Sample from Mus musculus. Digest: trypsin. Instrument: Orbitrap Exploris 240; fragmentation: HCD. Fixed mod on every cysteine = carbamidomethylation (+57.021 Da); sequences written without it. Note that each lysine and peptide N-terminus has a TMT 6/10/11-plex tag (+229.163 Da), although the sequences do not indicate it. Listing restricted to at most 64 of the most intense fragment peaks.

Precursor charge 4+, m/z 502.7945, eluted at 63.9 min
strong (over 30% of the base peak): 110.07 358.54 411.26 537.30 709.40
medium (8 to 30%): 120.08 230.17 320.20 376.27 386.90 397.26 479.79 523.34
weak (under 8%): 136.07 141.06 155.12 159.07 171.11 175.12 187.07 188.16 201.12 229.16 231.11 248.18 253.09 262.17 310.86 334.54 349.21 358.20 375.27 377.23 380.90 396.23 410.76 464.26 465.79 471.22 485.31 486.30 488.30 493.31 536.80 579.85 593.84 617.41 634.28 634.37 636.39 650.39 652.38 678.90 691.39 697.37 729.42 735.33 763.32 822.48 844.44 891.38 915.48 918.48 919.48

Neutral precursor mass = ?
Take the m/z, subtract 1.00728, multiply what remains by 4, and you get 2007.149 Da.

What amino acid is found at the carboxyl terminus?
Lysine (K).

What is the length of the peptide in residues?
11 residues in total.

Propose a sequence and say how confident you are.
FSKHDIIGEFK
Assignment confidence: firm, 99%
Other contenders: nothing close

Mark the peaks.
110.07: imm(H), 120.08: imm(F), 159.07: int. GE-CO, 171.11: int. IG, 187.07: int. GE, 230.17: cleaved tag, 253.09: int. HD, 262.17: y2(2+), 320.20: b4(3+), 358.54: b5(3+), 376.27: y1, 377.23: b1, 396.23: b6(3+), 411.26: b3(2+), 464.26: b2, 479.79: b4(2+), 523.34: y2, 537.30: b5(2+), 593.84: b6(2+), 634.37: y3-H2O, 650.39: b7(2+), 652.38: y3, 678.90: b8(2+), 691.39: y4-H2O, 697.37: int. SKHD, 709.40: y4, 822.48: y5

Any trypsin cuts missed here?
Cleavage did not occur after K3; the total is 1.

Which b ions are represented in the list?
b1, b2, b3, b4, b5, b6, b7 and b8.

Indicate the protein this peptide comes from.
Synaptotagmin-1 (Syt1, P46096), residues 234 to 244.